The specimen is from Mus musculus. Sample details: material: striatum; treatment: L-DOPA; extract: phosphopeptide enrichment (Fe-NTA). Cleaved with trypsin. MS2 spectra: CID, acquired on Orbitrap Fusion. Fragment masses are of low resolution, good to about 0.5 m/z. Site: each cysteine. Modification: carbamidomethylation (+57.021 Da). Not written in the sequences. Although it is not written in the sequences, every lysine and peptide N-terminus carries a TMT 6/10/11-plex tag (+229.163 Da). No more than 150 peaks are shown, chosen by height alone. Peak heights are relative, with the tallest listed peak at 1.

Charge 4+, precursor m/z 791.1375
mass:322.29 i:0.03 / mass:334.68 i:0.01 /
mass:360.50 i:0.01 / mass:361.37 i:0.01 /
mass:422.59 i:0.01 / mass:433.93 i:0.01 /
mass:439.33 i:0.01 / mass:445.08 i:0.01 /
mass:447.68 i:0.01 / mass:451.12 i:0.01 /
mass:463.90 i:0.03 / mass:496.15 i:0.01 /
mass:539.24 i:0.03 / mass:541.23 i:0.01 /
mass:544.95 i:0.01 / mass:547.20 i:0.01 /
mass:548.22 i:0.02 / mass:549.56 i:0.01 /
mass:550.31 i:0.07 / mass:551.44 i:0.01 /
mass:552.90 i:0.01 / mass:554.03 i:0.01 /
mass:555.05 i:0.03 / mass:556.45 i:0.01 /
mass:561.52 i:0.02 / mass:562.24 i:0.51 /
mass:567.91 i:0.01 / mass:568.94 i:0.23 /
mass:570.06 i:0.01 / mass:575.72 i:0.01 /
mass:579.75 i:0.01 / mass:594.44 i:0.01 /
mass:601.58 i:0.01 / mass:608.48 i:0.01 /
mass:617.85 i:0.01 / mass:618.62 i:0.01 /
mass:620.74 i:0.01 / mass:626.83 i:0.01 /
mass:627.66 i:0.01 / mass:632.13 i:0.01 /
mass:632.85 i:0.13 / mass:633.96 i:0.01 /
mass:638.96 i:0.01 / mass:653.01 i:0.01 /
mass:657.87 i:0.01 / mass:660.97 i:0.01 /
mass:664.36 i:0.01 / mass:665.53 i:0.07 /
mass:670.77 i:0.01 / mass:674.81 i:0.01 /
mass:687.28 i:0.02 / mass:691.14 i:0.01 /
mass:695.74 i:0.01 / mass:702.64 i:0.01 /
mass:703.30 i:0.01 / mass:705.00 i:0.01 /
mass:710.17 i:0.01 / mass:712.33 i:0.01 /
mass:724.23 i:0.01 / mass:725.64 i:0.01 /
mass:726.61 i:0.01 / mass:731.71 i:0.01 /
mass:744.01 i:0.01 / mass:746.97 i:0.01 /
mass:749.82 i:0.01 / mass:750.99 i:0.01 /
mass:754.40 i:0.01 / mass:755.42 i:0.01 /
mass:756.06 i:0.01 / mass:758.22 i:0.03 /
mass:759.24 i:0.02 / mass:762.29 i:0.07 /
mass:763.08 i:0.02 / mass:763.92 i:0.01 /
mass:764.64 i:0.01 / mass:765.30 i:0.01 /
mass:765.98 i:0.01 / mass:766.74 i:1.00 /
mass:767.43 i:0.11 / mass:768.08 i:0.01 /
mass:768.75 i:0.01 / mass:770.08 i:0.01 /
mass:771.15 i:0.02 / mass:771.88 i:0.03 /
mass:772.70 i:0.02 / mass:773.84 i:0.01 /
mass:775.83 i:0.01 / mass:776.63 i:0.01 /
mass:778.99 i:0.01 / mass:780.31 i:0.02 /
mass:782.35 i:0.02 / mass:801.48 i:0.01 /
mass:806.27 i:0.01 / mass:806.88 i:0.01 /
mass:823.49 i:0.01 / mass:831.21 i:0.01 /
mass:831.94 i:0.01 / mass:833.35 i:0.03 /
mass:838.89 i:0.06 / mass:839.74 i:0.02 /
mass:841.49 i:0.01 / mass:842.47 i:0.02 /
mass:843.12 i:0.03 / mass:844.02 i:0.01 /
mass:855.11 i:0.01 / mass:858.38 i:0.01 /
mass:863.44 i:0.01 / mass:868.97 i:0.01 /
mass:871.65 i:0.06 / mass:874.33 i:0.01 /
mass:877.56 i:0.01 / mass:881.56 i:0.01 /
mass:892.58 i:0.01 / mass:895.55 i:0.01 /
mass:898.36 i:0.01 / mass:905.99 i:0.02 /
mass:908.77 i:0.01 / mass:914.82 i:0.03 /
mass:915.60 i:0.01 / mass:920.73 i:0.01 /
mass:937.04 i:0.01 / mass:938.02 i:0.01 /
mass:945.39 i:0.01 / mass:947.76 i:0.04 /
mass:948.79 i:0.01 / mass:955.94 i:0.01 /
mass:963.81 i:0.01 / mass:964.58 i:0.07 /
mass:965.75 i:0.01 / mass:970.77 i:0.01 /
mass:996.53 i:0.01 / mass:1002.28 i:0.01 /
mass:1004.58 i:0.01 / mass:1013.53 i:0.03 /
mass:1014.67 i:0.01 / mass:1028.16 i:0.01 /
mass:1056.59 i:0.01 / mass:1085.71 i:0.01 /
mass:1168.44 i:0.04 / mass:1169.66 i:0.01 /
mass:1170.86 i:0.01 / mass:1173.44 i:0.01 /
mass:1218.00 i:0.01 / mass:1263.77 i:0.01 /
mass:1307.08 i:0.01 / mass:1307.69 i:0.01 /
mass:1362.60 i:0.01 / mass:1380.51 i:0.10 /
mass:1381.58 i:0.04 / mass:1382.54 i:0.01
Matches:
- VARPQILEPRPQS[Phospho]PDLCDDDVEFR: almost certain
Mods: phosphorylation on S13; Molecular formula: C130[13C]4H215N37[15N]O46PS; Calculated mass: 3160.5216 Da; Precursor mass error: -0.2 ppm; Cleavages seen: 6 of 23; Protein match: Septin-4 (Septin4, P28661); Position in protein: 56-79; Protein's organism: Mus musculus
Identified fragments: y2+ at 322.29; y4+ at 550.31; y4+ iso1 at 551.44; b13-H3PO4+++ at 562.24; b8++ at 568.94; b15-H3PO4+++ at 632.85; parent-H3PO4++++ at 766.74; y6+ at 780.31; y16-H3PO4++ at 964.58; y16++ at 1013.53; y9+ at 1168.44; y11+ at 1380.51